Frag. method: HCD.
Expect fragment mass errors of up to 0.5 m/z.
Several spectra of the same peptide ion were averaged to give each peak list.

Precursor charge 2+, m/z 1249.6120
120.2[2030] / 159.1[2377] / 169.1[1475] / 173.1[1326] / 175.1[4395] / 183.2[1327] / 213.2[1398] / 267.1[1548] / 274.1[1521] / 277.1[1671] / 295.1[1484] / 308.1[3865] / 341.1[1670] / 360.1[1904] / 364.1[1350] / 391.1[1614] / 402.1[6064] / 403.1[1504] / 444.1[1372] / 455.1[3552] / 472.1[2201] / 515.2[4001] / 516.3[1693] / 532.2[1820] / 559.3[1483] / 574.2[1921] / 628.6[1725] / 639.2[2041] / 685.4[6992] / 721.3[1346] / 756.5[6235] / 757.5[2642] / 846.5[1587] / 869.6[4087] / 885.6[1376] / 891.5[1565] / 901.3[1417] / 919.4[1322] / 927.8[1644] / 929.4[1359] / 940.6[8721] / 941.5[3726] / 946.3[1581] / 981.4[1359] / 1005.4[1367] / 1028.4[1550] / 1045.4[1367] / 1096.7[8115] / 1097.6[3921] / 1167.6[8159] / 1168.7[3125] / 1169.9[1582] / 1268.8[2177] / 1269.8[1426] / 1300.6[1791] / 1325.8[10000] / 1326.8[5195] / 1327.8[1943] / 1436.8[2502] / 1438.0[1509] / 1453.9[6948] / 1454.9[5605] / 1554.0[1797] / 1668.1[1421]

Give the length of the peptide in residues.
Peptide length = 24 residues.

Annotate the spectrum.
y1 = 175.1, y2 = 274.1, y4 = 402.1, y5 = 515.2, y7 = 685.4, y8 = 756.5, y9 = 869.6, y10 = 940.6, y12 = 1096.7, y13 = 1167.6, y14 = 1268.8, y15 = 1325.8, y16 = 1453.9, b2 = 308.1, b3 = 455.1, b7 = 946.3, b8 = 1045.4, y16-NH3 = 1436.8, b8-NH3 = 1028.4, a4 = 574.2, y4 isotope = 403.1, y5 isotope = 516.3, y8 isotope = 757.5, y10 isotope = 941.5, y12 isotope = 1097.6, y13 isotope = 1168.7, y14 isotope = 1269.8, y15 isotope = 1326.8, y16 isotope = 1454.9

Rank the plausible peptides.
FC(cam)M(ox)FNDDVQGTAGVALAGLLGAVR
How sure: firm